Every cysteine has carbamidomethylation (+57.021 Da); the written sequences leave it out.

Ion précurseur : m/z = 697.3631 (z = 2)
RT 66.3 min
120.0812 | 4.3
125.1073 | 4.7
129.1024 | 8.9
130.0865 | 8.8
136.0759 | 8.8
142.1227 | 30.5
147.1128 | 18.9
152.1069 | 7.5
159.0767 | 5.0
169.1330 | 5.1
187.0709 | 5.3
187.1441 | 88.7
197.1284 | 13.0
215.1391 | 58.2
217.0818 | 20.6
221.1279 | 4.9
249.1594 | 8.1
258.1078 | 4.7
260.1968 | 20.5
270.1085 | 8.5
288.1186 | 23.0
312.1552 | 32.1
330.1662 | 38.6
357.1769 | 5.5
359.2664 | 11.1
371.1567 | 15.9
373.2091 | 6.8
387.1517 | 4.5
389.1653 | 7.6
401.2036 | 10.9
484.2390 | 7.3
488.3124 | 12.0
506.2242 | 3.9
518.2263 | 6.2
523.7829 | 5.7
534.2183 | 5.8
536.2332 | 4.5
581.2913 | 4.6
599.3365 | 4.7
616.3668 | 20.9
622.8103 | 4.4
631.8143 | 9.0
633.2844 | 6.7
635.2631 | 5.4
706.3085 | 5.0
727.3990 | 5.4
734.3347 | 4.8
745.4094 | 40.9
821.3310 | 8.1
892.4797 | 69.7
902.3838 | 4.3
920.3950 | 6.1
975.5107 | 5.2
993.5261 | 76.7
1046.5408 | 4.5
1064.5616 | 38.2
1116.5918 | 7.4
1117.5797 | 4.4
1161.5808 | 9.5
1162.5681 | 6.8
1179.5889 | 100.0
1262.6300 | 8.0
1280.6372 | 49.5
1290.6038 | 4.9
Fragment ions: 147.1128 y1, 260.1968 y2, 359.2664 y3, 488.3124 y4, 616.3668 y5, 745.4094 y6, 373.2091 y6^2+, 892.4797 y7, 993.5261 y8, 1064.5616 y9, 1179.5889 y10, 1280.6372 y11, 215.1391 b2, 330.1662 b3, 401.2036 b4, 129.1024 y1-H2O, 130.0865 y1-NH3, 599.3365 y5-NH3, 727.3990 y6-H2O, 975.5107 y8-H2O, 523.7829 y9-H2O^2+, 1161.5808 y10-H2O, 1162.5681 y10-NH3, 581.2913 y10-H2O^2+, 1262.6300 y11-H2O, 631.8143 y11-H2O^2+, 197.1284 b2-H2O, 312.1552 b3-H2O, 484.2390 b5-H2O, 187.1441 a2, 159.0767 internal DA-CO, 187.0709 internal DA, 217.0818 internal TD, 258.1078 internal EQ, 270.1085 internal TDA-H2O, 288.1186 internal TDA, 357.1769 internal QEV, 387.1517 internal EQE, 389.1653 internal TDAT, 506.2242 internal TFEQ, 534.2183 internal FEQE, 120.0812 Imm-F
Rank 1: ITDATFEQEVLK
Posterior probability: 99%
Formula: C62H100N14O22
Monoisotopic mass: 1392.7137 Da
Bonds covered: 11 of 11
Order taken from the database: none

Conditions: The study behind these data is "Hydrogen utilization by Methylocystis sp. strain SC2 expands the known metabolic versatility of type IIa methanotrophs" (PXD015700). The analysed material came from Methylocystis hydrogenophila. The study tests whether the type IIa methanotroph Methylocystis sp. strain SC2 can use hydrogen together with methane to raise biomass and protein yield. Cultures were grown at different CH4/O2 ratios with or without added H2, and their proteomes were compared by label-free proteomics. Recorded for this sample: strain: SC2; material: cells. Peptides were produced with trypsin as the protease. The instrument in this experiment was Q Exactive.